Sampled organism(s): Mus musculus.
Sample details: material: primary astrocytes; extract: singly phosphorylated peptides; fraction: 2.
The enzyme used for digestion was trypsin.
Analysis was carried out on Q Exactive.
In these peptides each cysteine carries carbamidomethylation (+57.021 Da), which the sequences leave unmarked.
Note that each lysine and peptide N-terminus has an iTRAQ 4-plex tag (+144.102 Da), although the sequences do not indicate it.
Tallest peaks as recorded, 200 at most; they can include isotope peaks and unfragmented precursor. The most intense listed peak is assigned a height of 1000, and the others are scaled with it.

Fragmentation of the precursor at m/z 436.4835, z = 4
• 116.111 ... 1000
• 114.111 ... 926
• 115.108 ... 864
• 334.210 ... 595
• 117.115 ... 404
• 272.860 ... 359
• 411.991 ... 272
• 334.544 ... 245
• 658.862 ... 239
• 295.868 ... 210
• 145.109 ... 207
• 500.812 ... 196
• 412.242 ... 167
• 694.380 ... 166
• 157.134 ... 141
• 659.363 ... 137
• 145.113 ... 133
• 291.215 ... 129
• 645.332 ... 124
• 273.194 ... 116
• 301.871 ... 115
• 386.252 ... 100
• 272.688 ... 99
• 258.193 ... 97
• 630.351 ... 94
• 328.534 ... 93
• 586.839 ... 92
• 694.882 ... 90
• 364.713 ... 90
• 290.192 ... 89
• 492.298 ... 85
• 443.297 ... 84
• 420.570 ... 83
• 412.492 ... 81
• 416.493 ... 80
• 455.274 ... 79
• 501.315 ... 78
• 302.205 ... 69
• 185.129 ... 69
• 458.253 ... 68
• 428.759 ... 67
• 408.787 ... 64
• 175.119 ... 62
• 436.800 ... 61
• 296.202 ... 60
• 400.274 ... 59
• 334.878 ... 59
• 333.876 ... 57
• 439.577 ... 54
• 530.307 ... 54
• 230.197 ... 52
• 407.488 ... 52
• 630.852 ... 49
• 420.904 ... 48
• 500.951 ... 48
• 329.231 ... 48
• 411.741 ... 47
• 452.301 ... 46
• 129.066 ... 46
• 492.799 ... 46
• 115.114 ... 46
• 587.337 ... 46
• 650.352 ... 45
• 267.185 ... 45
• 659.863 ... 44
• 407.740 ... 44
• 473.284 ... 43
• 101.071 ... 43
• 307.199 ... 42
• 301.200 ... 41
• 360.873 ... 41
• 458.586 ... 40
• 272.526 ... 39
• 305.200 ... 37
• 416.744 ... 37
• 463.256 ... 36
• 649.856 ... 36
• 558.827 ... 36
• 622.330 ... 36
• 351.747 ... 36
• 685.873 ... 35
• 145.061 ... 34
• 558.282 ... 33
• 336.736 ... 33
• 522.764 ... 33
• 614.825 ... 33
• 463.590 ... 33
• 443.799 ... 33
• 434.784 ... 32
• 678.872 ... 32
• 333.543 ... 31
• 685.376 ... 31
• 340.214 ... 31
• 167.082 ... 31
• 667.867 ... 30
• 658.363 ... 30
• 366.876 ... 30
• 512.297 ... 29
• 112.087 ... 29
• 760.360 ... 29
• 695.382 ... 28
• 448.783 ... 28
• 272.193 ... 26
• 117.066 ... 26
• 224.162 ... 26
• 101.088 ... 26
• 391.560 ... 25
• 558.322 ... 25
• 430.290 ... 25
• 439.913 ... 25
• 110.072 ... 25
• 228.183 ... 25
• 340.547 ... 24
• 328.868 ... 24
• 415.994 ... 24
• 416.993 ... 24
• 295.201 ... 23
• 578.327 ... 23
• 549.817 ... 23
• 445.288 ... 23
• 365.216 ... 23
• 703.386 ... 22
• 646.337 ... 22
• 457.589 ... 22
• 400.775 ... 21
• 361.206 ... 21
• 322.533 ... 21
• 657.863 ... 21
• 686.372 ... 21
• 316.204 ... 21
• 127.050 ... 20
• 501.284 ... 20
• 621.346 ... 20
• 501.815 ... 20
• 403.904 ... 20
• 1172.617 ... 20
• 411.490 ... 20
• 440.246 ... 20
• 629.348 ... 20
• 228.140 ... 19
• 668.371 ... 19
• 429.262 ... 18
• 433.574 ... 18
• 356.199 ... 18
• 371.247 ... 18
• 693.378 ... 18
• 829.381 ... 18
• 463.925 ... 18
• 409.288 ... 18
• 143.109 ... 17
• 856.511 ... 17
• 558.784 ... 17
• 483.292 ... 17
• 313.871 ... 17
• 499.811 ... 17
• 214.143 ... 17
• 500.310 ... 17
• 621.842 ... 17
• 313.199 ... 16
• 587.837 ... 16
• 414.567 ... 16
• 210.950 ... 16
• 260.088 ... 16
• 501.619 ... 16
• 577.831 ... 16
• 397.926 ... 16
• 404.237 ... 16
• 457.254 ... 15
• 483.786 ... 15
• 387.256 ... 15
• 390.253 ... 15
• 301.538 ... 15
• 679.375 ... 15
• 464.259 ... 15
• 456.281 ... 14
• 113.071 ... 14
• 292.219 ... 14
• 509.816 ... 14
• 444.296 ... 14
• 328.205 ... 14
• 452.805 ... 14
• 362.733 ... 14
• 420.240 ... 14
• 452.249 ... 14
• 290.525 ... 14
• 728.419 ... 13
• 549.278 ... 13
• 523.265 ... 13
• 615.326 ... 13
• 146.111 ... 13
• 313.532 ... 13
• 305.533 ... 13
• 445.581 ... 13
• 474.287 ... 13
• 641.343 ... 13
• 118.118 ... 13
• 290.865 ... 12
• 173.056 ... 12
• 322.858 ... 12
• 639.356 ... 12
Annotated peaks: 291.215: y(1) +K, 224.162: y(2)++ +R, 408.787: y(4)++ +PK, 272.860: y(4)+++, 258.193: b(1) +L, 329.231: b(2) +A, 386.252: b(3) +G, 473.284: b(4) +S, 530.307: b(5) +G, 645.332: b(6) +D, 760.360: b(7) +D, 430.290: y(2)-NH3, 351.747: y(3)-NH3++, 400.274: y(4)-NH3++, 443.297: y(5)-H3PO4++, 500.812: y(6)-H3PO4++, 558.322: y(7)-H3PO4++, 586.839: y(8)-H3PO4++, 630.351: y(9)-H3PO4++, 658.862: y(10)-H3PO4++, 694.380: y(11)-H3PO4++, 455.274: b(4)-H2O, 512.297: b(5)-H2O, 829.381: b(8)-H3PO4, 230.197: a(1), 445.288: a(4), 411.991: precursor-H3PO4++++, 260.088: int SGD, 112.087: immonium R-NH3, 145.109: cleaved tag, 114.111: reporter, 115.108: reporter, 115.114: reporter, 116.111: reporter, 117.115: reporter, 118.118: reporter isotope, 146.111: cleaved tag isotope, 273.194: y(4)+++ isotope, 292.219: y(1) isotope, 387.256: b(3) isotope, 400.775: y(4)-NH3++ isotope, 409.288: y(4)++ isotope, 412.242: precursor-H3PO4++++ isotope, 412.492: precursor-H3PO4++++ 2nd isotope, 443.799: y(5)-H3PO4++ isotope, 444.296: y(5)-H3PO4++ 2nd isotope, 456.281: b(4)-H2O isotope, 474.287: b(4) isotope, 501.315: y(6)-H3PO4++ isotope, 501.815: y(6)-H3PO4++ 2nd isotope, 587.337: y(8)-H3PO4++ isotope, 587.837: y(8)-H3PO4++ 2nd isotope, 630.852: y(9)-H3PO4++ isotope, 646.337: b(6) isotope, 659.363: y(10)-H3PO4++ isotope, 659.863: y(10)-H3PO4++ 2nd isotope, 694.882: y(11)-H3PO4++ isotope, 695.382: y(11)-H3PO4++ 2nd isotope
ID: LAGSGDDS[+79.9663]PKRK
Match probability: 0.99
Not ruled out: none close
Mods: phosphorylation on S8
Chemical formula: C62[13C]9H124N20[15N]3O25P
Precursor error: -2.3 ppm
Intensity explained: 56%
Cleavages seen: 10 of 11
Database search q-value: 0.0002
From protein: Phostensin (Ppp1r18, Q8BQ30)
Protein positions: 205-216
Taxon: Mus musculus
Precursor neutral mass: 1741.905 Da
Order not fixed by the main ion series: P9-K10